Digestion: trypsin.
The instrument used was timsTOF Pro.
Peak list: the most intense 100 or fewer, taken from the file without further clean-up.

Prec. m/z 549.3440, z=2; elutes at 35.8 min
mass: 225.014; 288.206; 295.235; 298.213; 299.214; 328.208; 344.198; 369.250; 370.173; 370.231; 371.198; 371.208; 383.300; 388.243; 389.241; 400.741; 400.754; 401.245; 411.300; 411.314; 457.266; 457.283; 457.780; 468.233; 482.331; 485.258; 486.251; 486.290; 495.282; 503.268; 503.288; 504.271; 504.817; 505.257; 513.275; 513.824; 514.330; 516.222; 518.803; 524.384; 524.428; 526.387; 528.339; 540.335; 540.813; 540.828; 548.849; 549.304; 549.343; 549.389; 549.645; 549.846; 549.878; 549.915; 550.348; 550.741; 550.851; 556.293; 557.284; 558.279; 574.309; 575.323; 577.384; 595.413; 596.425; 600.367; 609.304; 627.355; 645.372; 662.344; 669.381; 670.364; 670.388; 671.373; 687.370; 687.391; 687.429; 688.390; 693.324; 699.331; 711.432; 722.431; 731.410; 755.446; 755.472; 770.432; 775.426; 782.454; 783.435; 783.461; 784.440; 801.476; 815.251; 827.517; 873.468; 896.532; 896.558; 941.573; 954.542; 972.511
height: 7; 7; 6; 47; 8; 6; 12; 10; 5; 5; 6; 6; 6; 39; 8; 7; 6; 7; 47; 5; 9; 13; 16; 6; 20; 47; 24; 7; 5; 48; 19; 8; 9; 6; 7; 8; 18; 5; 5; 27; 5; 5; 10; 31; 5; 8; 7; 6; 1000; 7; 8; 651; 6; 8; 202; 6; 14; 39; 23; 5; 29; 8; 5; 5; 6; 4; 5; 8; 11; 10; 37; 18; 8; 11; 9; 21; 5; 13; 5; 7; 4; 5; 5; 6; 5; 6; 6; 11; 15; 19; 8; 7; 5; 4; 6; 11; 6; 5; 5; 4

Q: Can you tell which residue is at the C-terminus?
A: Arginine, i.e. R.

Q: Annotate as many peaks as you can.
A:
549.34  parent++
549.85  parent++ M+1
550.35  parent++ M+2
503.27  y4
411.30  b4
298.21  b3
485.26  y4-H2O
388.24  y3
540.34  parent-H2O++
574.31  y5
524.38  b5
486.25  y4-NH3
557.28  y5-NH3
687.39  y6
670.36  y6-NH3
783.44  y7-NH3
550.85  parent++ M+3
688.39  y6 M+1
457.28  y8++
344.20  y6++
671.37  y6-NH3 M+1
896.53  y8-NH3
513.82  y9++
540.83  parent-NH3++
784.44  y7-NH3 M+1
299.21  b3 M+1
504.27  y4 M+1
401.25  y7++ M+1
400.74  y7++
383.30  a4
370.23  y3-H2O
595.41  b6

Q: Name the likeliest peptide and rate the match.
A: ALLILAN(+0.98)GRR 99%

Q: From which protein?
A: Annexin A3 (ANXA3, Q3SWX7), residues 155 to 164 (shared; other genes: 1).

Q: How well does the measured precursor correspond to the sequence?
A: Theoretical m/z = 549.3431, thus error = +1.6 ppm.

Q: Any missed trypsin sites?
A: The chain stayed uncut after R9, which makes 1.